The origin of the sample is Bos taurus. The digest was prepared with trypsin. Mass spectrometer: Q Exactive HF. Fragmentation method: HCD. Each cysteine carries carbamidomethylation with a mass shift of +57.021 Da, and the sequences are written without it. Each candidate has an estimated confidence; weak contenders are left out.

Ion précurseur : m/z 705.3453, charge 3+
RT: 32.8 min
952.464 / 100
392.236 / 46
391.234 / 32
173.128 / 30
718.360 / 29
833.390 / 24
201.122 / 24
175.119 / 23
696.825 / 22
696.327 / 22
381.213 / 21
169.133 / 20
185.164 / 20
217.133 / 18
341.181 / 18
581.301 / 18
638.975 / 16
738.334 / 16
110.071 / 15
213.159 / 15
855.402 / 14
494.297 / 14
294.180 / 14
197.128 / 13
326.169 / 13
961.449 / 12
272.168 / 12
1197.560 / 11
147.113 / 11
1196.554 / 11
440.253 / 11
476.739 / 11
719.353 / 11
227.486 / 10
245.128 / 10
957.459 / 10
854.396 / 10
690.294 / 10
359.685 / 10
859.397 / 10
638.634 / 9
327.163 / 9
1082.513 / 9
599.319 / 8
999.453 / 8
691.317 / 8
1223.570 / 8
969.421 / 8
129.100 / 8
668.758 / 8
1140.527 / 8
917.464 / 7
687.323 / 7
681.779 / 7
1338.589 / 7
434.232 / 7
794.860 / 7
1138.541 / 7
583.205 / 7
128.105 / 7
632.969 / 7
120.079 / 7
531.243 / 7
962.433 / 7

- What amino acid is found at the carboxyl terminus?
  Arginine [R].

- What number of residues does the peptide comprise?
  Peptide length = 18 residues.

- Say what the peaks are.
  175.119 [y1]; 434.232 [y4]; 581.301 [y5]; 718.360 [y6]; 359.685 [y6++]; 833.390 [y7]; 961.449 [y8]; 1223.570 [y10]; 1338.589 [y11]; 738.334 [y12++]; 859.397 [y14++]; 957.459 [y16++]; 201.122 [b2]; 999.453 [y17-NH3++]; 173.128 [a2]; 326.169 [PVE internal]; 110.071 [imm H]; 120.079 [imm F]

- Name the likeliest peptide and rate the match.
  VTPVELHDYVQN(deam)HFTSAR
Chance of being right: 0.98